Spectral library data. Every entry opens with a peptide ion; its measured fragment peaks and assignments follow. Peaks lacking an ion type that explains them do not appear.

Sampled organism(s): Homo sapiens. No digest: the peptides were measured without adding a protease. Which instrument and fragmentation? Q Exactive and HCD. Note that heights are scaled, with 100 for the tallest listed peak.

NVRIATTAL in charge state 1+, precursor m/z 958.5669
Masse 112.087 Int. 3 imm R-17
Masse 186.124 Int. 6 a2
Masse 214.118 Int. 10 b2
Masse 370.219 Int. 35 b3
Masse 455.306 Int. 5 a4
Masse 458.260 Int. 4 y5-18
Masse 466.277 Int. 24 b4-17
Masse 483.302 Int. 9 b4
Masse 537.314 Int. 23 b5-17
Masse 554.340 Int. 10 b5
Masse 627.395 Int. 3 a6
Masse 638.361 Int. 10 b6-17
Masse 655.388 Int. 8 b6
Masse 728.434 Int. 14 y7-17
Masse 738.427 Int. 3 b7-18
Masse 739.408 Int. 6 b7-17
Masse 745.455 Int. 8 y7
Masse 756.436 Int. 12 b7
Masse 799.477 Int. 8 a8
Masse 810.444 Int. 7 b8-17
Masse 827.472 Int. 27 b8
Masse 844.516 Int. 5 y8
Masse 940.558 Int. 40 prec-18
Masse 941.540 Int. 100 prec-17
P(correct): 99%

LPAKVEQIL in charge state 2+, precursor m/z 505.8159
Masse 132.102 Int. 43 y1
Masse 169.097 Int. 6 internal PA
Masse 183.149 Int. 17 a2
Masse 197.128 Int. 5 b4-17^2+
Masse 211.144 Int. 12 b2
Masse 245.186 Int. 15 y2
Masse 297.192 Int. 8 internal PAK
Masse 357.176 Int. 8 internal VEQ
Masse 375.213 Int. 19 b7-17^2+
Masse 383.726 Int. 39 b7^2+
Masse 410.275 Int. 5 b4
Masse 440.760 Int. 10 y8-17^2+
Masse 449.273 Int. 43 y8^2+
Masse 509.343 Int. 6 b5
Masse 525.302 Int. 5 internal PAKVE
Masse 620.375 Int. 16 b6-18
Masse 638.388 Int. 9 b6
Masse 653.361 Int. 20 internal PAKVEQ
Masse 729.454 Int. 5 y6
Masse 738.450 Int. 7 a7
Masse 748.432 Int. 5 b7-18
Masse 749.420 Int. 8 b7-17
Masse 766.445 Int. 100 b7
Masse 800.487 Int. 17 y7
Masse 879.529 Int. 23 b8
Masse 897.539 Int. 25 y8
P(correct): 99%